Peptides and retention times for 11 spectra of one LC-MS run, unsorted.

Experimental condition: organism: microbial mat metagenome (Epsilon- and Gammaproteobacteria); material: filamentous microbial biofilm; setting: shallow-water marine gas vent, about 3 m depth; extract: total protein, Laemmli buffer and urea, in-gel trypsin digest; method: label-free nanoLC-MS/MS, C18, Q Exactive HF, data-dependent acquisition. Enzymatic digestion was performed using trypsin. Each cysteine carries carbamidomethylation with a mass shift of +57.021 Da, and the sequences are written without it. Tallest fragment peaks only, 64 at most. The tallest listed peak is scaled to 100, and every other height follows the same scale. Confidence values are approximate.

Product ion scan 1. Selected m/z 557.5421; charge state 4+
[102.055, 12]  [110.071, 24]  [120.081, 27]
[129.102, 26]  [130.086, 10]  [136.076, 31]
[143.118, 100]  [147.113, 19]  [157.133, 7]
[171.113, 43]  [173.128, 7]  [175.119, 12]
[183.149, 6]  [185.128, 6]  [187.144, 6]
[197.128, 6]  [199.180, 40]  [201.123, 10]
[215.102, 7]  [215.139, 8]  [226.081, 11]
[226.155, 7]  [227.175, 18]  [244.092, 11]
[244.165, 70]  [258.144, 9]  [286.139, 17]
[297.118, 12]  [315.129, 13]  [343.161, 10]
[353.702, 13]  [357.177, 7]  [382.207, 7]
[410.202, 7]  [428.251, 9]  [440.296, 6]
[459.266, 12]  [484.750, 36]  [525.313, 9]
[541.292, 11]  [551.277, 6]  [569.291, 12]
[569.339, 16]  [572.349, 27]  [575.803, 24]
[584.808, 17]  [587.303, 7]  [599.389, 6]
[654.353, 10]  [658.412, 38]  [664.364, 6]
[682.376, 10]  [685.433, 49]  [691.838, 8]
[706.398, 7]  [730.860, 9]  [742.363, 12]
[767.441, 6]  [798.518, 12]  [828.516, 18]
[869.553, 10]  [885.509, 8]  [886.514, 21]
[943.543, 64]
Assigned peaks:
102.055 → immonium E
110.071 → immonium H
120.081 → immonium F
129.102 → y1-H2O
130.086 → y1-NH3
136.076 → immonium Y
147.113 → y1
353.702 → b6^2
440.296 → b4
484.750 → b8^2
525.313 → y4
541.292 → b9^2
569.339 → b5
575.803 → b10-H2O^2
584.808 → b10^2
654.353 → y5
706.398 → b6
730.860 → b12^2
767.441 → y6
Leading candidate: RALVEHFDISYELEHQIK (high, 99%)
RT: 123.1 min

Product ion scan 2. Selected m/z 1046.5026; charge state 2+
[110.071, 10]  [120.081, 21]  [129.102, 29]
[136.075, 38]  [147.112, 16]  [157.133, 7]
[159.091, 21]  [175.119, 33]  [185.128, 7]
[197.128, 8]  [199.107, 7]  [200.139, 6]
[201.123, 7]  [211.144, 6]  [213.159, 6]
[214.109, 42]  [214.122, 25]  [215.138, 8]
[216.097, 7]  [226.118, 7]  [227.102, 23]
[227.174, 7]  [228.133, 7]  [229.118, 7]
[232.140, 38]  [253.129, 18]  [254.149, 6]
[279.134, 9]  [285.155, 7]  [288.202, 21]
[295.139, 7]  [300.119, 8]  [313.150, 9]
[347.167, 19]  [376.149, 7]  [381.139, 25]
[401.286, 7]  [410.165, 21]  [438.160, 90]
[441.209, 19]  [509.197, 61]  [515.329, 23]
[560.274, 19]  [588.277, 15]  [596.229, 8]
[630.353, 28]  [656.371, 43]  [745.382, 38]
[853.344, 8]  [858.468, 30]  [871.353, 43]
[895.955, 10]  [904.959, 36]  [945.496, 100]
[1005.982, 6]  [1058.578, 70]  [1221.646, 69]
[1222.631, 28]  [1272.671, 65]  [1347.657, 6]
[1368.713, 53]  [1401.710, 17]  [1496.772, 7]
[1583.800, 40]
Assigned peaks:
120.081 → immonium F
136.075 → immonium Y
175.119 → y1
200.139 → internal NL-CO
201.123 → internal LS
216.097 → internal SQ
226.118 → internal PGA
227.174 → internal LL
228.133 → internal NL
229.118 → internal LD
288.202 → y2
313.150 → internal PGAS
381.139 → b4
401.286 → y3
410.165 → a5
438.160 → b5
441.209 → internal PGASQ
509.197 → b6
515.329 → y4
588.277 → internal PGASQF
596.229 → b7
630.353 → y5
745.382 → y6
853.344 → b9-H2O
858.468 → y7
871.353 → b9
895.955 → y16-H2O^2
904.959 → y16^2
945.496 → y8
1058.578 → y9
1221.646 → y10
1368.713 → y11
1496.772 → y12
1583.800 → y13
Leading candidate: [Gln->pyro-Glu]-QGDPGASQFYLSLDDNLLR (high, 99%)
RT: 152.1 min

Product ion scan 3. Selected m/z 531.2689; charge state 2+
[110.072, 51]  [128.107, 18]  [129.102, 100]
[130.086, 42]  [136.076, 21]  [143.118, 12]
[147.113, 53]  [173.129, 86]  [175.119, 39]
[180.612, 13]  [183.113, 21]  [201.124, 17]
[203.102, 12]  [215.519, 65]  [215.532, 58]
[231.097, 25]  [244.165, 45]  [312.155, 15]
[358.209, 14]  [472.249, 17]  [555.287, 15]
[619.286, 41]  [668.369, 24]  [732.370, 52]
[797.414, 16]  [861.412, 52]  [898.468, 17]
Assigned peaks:
129.102 → y1-H2O
130.086 → y1-NH3
147.113 → y1
173.129 → a2
183.113 → b2-H2O
201.124 → b2
203.102 → internal TE-CO
231.097 → internal TE
244.165 → y2
312.155 → b3-H2O
358.209 → y3
472.249 → y4
555.287 → y5-CH4SO
619.286 → y5
668.369 → y6-CH4SO
732.370 → y6
797.414 → y7-CH4SO
861.412 → y7
898.468 → y8-CH4SO
Leading candidate: VTELM[Oxidation]NNPK (high, 99%)
RT: 37.3 min

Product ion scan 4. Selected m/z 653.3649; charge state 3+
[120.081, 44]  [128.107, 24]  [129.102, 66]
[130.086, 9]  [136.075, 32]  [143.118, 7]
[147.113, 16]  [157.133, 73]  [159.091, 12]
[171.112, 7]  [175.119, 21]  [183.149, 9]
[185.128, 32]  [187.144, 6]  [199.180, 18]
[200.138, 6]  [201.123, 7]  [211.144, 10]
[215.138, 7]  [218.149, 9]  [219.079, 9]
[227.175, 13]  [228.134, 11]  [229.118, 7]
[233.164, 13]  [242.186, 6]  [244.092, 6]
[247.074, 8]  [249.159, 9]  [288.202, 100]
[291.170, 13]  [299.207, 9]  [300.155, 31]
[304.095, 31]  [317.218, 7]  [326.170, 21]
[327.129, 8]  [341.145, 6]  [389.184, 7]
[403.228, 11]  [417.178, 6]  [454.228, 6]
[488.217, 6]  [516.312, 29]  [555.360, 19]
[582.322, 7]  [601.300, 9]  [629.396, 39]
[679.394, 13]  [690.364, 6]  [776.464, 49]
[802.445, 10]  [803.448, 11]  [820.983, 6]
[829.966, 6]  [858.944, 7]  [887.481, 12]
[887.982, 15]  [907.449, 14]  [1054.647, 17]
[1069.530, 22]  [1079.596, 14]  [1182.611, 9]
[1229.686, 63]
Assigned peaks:
120.081 → immonium F
143.118 → internal GI-CO
157.133 → a2
171.112 → internal GI
175.119 → y1
185.128 → b2
199.180 → internal IL-CO
200.138 → internal NI-CO
201.123 → internal LD-CO
219.079 → internal DM-CO
227.175 → internal IL
228.134 → internal NI
229.118 → internal LD
242.186 → internal IK
244.092 → internal EN
247.074 → internal DM
288.202 → y2
299.207 → internal GIK
300.155 → b3
304.095 → internal DMG
341.145 → internal PEN
403.228 → y3
417.178 → internal LDMG
454.228 → internal PENI
488.217 → b5
516.312 → y4
601.300 → b6
629.396 → y5
679.394 → y11^2
776.464 → y6
829.966 → y14^2
887.481 → y15^2
887.982 → y15^2 13C
1069.530 → b10
1182.611 → b11
1229.686 → y10
Leading candidate: ALDMGIKPENIFILDLR (high, 99%)
RT: 149.5 min

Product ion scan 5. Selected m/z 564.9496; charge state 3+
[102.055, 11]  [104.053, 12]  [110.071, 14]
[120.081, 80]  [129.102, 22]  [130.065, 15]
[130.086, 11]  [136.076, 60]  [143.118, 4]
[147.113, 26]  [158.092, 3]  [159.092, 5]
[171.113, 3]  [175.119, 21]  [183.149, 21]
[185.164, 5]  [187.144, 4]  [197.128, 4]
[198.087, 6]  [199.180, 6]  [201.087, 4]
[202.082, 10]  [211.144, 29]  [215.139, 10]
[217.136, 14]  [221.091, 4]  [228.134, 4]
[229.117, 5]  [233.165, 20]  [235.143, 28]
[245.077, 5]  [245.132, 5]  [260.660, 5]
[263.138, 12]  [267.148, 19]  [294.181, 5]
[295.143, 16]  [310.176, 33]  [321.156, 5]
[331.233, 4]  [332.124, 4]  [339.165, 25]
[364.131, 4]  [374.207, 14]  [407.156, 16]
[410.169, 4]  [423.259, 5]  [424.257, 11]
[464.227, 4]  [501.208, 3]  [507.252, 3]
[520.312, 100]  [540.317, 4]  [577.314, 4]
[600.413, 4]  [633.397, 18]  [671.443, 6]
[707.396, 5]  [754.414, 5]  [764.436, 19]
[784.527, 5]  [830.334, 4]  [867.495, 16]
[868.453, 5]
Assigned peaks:
102.055 → immonium E
104.053 → immonium M
120.081 → immonium F
129.102 → y1-H2O
130.086 → y1-NH3
136.076 → immonium Y
147.113 → y1
183.149 → internal IP-CO
211.144 → internal IP
217.136 → internal MI-CO
221.091 → internal YG
229.117 → internal EV
245.077 → internal DE
245.132 → internal MI
260.660 → y4^2
267.148 → a2
295.143 → b2
310.176 → y2
374.207 → y6-NH3^2
407.156 → internal YGAD
423.259 → y3
520.312 → y4
633.397 → y5
764.436 → y6
830.334 → b7
Leading candidate: FFYGADEVMIPLYK (high, 99%)
RT: 145.6 min

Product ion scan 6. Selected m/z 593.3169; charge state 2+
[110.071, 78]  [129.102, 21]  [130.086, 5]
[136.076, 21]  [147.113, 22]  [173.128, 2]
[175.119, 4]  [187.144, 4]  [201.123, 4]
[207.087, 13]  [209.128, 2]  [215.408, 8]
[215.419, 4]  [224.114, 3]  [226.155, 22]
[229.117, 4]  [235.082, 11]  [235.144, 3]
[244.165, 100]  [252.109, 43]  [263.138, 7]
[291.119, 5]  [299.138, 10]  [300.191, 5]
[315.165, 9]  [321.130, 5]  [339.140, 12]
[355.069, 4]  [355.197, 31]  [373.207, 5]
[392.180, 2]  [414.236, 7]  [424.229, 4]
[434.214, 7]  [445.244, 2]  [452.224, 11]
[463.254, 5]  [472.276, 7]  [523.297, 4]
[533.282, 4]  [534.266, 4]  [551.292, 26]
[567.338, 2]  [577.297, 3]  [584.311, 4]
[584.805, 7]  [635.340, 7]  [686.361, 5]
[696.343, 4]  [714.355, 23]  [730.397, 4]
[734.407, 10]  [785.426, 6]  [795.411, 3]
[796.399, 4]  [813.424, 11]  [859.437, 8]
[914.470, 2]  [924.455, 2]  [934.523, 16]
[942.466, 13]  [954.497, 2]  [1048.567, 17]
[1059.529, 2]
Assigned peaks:
110.071 → immonium H
129.102 → y1-H2O
130.086 → y1-NH3
136.076 → immonium Y
147.113 → y1
173.128 → internal SI-CO
201.123 → internal SI
224.114 → a2
226.155 → y2-H2O
229.117 → internal VE
235.082 → b2-NH3
235.144 → internal VY-CO
244.165 → y2
252.109 → b2
263.138 → internal VY
300.191 → internal SIV
315.165 → internal NSI
321.130 → b3-H2O
339.140 → b3
355.197 → y3-H2O
373.207 → y3
392.180 → internal YVE
414.236 → internal NSIV
424.229 → a4
434.214 → b4-H2O
452.224 → b4
463.254 → internal SIVY
472.276 → y4
523.297 → a5
533.282 → b5-H2O
534.266 → b5-NH3
551.292 → b5
584.311 → prec-H2O^2
584.805 → prec-NH3^2
635.340 → y5
686.361 → a6
696.343 → b6-H2O
714.355 → b6
734.407 → y6
785.426 → a7
795.411 → b7-H2O
796.399 → b7-NH3
813.424 → b7
914.470 → a8
924.455 → b8-H2O
934.523 → y8
942.466 → b8
1048.567 → y9
Leading candidate: HNSIVYVEPK (high, 99%)
RT: 55.9 min

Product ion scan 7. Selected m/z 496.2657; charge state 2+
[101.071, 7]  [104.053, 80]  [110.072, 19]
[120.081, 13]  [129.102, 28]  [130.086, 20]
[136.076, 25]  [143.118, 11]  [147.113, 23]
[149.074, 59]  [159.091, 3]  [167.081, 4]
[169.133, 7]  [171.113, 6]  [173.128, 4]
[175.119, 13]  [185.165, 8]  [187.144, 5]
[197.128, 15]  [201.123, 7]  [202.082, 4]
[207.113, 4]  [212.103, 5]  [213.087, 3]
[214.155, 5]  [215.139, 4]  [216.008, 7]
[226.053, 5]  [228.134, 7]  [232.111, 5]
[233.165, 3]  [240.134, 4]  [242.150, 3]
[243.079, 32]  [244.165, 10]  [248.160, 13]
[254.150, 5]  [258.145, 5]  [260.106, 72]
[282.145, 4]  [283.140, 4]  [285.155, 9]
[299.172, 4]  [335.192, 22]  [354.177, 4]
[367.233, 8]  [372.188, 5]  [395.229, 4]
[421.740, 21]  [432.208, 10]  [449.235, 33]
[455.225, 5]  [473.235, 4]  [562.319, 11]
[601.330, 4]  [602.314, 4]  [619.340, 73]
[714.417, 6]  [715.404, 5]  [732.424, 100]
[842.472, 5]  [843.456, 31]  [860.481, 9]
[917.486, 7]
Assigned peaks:
101.071 → immonium Q
104.053 → immonium M
129.102 → y1-H2O
130.086 → y1-NH3
143.118 → internal LG-CO
147.113 → y1
171.113 → internal LG
202.082 → internal NS
214.155 → internal QL-CO
228.134 → internal IN
232.111 → a2
242.150 → internal QL
243.079 → b2-NH3
248.160 → y2
260.106 → b2
285.155 → internal GIN
299.172 → internal QLG
335.192 → y3
372.188 → internal GINS
421.740 → y8-H2O^2
432.208 → y4-NH3
449.235 → y4
562.319 → y5
601.330 → y6-H2O
602.314 → y6-NH3
619.340 → y6
714.417 → y7-H2O
715.404 → y7-NH3
732.424 → y7
842.472 → y8-H2O
843.456 → y8-NH3
860.481 → y8
Leading candidate: MQLGINSTK (high, 99%)
RT: 63.1 min

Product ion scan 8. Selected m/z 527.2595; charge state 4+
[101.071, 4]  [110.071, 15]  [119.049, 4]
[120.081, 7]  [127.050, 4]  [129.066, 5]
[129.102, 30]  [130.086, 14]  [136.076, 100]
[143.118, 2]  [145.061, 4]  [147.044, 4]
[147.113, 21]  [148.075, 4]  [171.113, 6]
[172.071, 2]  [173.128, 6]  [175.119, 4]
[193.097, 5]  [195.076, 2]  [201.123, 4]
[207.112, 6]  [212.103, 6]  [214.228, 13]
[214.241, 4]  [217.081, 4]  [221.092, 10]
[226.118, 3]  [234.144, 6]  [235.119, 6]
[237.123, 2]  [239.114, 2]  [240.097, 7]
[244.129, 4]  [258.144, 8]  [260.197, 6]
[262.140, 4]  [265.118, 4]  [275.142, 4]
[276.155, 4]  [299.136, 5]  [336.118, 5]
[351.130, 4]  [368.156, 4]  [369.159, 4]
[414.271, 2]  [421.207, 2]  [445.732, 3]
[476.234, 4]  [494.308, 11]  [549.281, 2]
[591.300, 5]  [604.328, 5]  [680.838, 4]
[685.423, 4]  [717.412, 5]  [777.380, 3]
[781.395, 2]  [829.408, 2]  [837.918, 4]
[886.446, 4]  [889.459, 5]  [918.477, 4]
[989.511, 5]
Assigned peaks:
101.071 → internal AG-CO
110.071 → immonium H
129.066 → internal AG
129.102 → y1-H2O
130.086 → y1-NH3
136.076 → immonium Y
147.113 → y1
172.071 → internal GN
173.128 → internal SL-CO
193.097 → a2
201.123 → internal SL
212.103 → internal NP
221.092 → b2
235.119 → internal HP
239.114 → internal TH
260.197 → y2
299.136 → internal PNS
368.156 → internal ETH
494.308 → y4
549.281 → internal PNSLH
591.300 → y16^3
680.838 → y12^2
829.408 → y15-NH3^2
837.918 → y15^2
886.446 → y16^2
918.477 → y8
989.511 → y9
Leading candidate: YGNPNSLHAYAGETHPHIK (high, 99%)
RT: 57.1 min

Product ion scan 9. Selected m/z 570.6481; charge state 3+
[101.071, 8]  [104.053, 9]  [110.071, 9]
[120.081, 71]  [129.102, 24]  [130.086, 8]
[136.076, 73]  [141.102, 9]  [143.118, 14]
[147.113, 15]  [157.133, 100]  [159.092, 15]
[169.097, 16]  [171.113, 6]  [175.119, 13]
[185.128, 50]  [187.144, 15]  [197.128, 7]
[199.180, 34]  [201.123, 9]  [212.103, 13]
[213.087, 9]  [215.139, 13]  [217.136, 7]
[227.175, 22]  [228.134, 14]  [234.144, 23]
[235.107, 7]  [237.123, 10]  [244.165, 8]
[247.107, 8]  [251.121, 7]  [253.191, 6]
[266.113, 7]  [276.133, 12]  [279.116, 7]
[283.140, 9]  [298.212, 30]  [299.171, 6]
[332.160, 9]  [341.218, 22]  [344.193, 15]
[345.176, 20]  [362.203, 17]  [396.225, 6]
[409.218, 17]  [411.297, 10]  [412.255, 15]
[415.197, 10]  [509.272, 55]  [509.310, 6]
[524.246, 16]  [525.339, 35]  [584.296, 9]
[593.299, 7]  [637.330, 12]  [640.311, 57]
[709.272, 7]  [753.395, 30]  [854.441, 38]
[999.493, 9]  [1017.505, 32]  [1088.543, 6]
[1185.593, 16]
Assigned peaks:
101.071 → immonium Q
104.053 → immonium M
120.081 → immonium F
129.102 → y1-H2O
130.086 → y1-NH3
136.076 → immonium Y
141.102 → internal PA-CO
147.113 → y1
157.133 → a2
169.097 → internal PA
185.128 → b2
187.144 → internal TL-CO
197.128 → internal TL-H2O
199.180 → internal II-CO
212.103 → internal NP
215.139 → internal TL
227.175 → internal II
228.134 → internal LN
234.144 → y2
235.107 → internal AY
251.121 → internal MF-CO
276.133 → internal FQ
279.116 → internal MF
283.140 → internal NPA
298.212 → b3
332.160 → internal PAY
341.218 → internal ILN
344.193 → y3-H2O
345.176 → y3-NH3
362.203 → y3
396.225 → internal LNPA
411.297 → b4
509.272 → y4
525.339 → b5
584.296 → y10-H2O^2
593.299 → y10^2
640.311 → y5
753.395 → y6
854.441 → y7
999.493 → y8-H2O
1017.505 → y8
1088.543 → y9
1185.593 → y10
Leading candidate: AIILNPAYTLMFQSK (high, 99%)
RT: 147.5 min

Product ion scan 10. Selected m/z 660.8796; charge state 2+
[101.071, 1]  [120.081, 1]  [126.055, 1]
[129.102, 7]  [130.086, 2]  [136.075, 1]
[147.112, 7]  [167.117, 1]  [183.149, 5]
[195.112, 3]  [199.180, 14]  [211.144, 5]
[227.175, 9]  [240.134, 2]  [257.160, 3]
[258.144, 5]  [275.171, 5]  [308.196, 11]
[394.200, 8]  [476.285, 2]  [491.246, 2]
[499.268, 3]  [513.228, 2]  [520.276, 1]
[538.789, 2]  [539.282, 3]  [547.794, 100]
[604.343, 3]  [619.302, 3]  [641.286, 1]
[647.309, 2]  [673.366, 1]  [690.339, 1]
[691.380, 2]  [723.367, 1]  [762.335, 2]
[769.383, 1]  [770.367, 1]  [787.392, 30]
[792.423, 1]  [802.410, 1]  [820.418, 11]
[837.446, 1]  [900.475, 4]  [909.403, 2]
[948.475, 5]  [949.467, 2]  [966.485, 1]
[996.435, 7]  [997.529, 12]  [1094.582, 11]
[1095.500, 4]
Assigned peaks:
101.071 → immonium Q
129.102 → y1-H2O
130.086 → y1-NH3
147.112 → y1
167.117 → internal PP-CO
183.149 → internal LP-CO
195.112 → internal PP
199.180 → a2
211.144 → internal LP
227.175 → b2
257.160 → y2-H2O
258.144 → y2-NH3
275.171 → y2
308.196 → internal LPP
394.200 → y8^2
476.285 → internal PPLPA
491.246 → y4
499.268 → y10^2
513.228 → internal PAGASE
538.789 → y11-H2O^2
539.282 → y11-NH3^2
547.794 → y11^2
619.302 → y6
690.339 → y7
769.383 → y8-H2O
770.367 → y8-NH3
787.392 → y8
900.475 → y9
997.529 → y10
1094.582 → y11
Leading candidate: LLPPLPAGASEQK (high, 99%)
RT: 100.2 min

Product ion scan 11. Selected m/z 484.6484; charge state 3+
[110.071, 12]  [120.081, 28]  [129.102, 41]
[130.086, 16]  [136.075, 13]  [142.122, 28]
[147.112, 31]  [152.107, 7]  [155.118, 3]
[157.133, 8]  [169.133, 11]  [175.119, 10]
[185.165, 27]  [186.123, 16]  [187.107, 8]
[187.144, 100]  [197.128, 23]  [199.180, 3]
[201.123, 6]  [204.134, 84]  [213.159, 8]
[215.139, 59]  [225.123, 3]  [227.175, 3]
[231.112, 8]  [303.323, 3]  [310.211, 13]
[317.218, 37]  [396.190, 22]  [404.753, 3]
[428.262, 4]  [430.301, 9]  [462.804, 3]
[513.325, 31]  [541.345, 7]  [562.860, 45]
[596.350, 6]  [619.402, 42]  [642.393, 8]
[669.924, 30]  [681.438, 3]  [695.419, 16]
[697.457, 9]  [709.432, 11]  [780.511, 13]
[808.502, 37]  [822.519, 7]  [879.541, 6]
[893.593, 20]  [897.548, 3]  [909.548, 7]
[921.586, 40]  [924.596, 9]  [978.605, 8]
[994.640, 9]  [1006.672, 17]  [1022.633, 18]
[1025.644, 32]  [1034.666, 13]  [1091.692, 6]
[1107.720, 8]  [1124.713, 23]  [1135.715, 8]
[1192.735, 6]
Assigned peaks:
129.102 → y1-H2O
130.086 → y1-NH3
147.112 → y1
185.165 → internal IV-CO
186.123 → y2-H2O
187.107 → y2-NH3
187.144 → a2
197.128 → b2-H2O
199.180 → internal II-CO
201.123 → internal VT
204.134 → y2
213.159 → internal IV
215.139 → b2
227.175 → internal II
310.211 → b3-H2O
317.218 → y3
428.262 → internal VTAR
430.301 → y4
462.804 → y9^2
513.325 → y10^2
562.860 → y11^2
619.402 → y12^2
669.924 → y13^2
697.457 → y7
909.548 → b9
924.596 → y9
994.640 → a10
1022.633 → b10
1025.644 → y10
1107.720 → a11
1124.713 → y11
1135.715 → b11
Leading candidate: ITIVTARPGIIIGK (high, 99%)
RT: 118.3 min